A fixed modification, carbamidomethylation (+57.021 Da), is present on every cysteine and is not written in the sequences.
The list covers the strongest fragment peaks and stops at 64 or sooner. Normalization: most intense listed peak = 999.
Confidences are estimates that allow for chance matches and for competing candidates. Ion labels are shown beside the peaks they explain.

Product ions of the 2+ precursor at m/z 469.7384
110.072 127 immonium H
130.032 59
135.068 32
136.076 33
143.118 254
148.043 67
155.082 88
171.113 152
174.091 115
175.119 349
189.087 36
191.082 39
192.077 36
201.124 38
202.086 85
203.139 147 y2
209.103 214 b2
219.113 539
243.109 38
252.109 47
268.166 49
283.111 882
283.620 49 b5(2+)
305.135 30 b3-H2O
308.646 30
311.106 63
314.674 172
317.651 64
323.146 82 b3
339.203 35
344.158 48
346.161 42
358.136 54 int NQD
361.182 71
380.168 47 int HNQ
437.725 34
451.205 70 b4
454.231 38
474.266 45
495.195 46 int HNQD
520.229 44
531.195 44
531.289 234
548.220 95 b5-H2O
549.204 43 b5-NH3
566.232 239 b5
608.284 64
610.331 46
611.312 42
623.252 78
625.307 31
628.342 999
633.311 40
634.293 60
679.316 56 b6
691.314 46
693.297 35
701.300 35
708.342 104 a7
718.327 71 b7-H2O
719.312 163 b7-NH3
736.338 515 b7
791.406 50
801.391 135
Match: AHNQDLGLA (confidence 99%)
Molecular formula: C39H63N13O14; Precursor error: +0.5 ppm; Cleavages seen: 6 of 8; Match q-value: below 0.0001; Cleavage: one end was not made by the enzyme; Order not fixed by the main ion series: A1-H2, L8-A9

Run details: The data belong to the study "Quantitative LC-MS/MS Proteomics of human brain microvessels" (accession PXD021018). Organism: Homo sapiens. Proteolysis was carried out with trypsin. How were the spectra acquired? On Q Exactive HF, using HCD.